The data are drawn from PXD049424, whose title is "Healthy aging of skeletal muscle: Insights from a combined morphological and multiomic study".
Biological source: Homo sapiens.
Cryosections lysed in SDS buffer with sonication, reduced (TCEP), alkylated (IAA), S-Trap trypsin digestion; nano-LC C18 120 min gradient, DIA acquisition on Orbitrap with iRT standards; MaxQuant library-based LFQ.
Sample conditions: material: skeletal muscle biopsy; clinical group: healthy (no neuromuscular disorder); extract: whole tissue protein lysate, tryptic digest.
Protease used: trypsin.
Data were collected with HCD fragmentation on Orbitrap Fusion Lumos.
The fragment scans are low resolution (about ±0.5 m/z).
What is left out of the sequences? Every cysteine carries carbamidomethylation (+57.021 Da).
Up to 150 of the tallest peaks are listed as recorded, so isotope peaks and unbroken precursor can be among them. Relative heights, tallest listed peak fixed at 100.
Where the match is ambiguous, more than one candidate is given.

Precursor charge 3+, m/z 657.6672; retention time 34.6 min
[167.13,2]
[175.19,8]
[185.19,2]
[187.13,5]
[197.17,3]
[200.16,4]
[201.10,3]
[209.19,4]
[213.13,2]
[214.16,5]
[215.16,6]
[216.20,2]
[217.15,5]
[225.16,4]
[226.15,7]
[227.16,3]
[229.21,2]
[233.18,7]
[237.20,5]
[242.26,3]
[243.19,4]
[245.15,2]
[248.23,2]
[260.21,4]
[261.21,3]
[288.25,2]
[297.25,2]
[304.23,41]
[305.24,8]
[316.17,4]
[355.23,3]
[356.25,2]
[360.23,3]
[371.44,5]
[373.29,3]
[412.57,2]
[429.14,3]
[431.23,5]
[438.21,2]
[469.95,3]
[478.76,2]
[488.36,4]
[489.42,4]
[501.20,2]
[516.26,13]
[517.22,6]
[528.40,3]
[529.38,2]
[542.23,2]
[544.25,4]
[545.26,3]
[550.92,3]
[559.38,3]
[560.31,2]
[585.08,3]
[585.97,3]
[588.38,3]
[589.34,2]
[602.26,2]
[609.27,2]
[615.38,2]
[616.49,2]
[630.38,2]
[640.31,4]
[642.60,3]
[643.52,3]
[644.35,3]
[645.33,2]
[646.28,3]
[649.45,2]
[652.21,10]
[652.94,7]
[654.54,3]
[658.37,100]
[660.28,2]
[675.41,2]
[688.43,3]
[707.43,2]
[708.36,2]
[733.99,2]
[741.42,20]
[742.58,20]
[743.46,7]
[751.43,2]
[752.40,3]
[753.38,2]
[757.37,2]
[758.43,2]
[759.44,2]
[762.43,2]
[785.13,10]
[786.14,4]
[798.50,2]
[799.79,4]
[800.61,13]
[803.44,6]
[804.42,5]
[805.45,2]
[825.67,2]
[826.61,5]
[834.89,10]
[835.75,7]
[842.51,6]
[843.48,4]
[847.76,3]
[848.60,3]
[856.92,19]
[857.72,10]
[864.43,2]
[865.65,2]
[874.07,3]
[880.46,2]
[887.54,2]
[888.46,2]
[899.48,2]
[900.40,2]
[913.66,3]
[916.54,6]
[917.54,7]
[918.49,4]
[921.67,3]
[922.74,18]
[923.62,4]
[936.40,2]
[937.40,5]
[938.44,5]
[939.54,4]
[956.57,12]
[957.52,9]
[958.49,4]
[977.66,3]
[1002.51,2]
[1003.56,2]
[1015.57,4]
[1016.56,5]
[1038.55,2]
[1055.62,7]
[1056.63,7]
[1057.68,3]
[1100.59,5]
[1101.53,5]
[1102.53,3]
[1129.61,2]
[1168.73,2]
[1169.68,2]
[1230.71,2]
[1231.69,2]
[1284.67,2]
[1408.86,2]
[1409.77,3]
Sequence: KMLDAEDIVNTPKPDER - 0.99
PTMs: none | Calculated monoisotopic mass: 1969.9779 Da | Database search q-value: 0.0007 | Precursor neutral mass: 1969.980 Da | Peptide ends: one end was not made by the enzyme | Residues whose order the peaks leave open: K1-M2, P12-K13, P14-D15
Fragment assignments: 175.19: y1+; 187.13: b3++; 243.19: b2-NH3+; 260.21: b2+; 304.23: y2+; 371.44: y6++; 373.29: b3+; 478.76: y8++; 488.36: b4+; 516.26: y4+; 517.22: y4+ M+1; 528.40: y9++; 559.38: b5+; 688.43: b6+; 741.42: y6+; 803.44: b7+; 842.51: y7+; 843.48: y7+ M+1; 856.92: y15++; 916.54: b8+; 956.57: y8+; 1015.57: b9+; 1055.62: y9+; 1129.61: b10+; 1168.73: y10+; 1230.71: b11+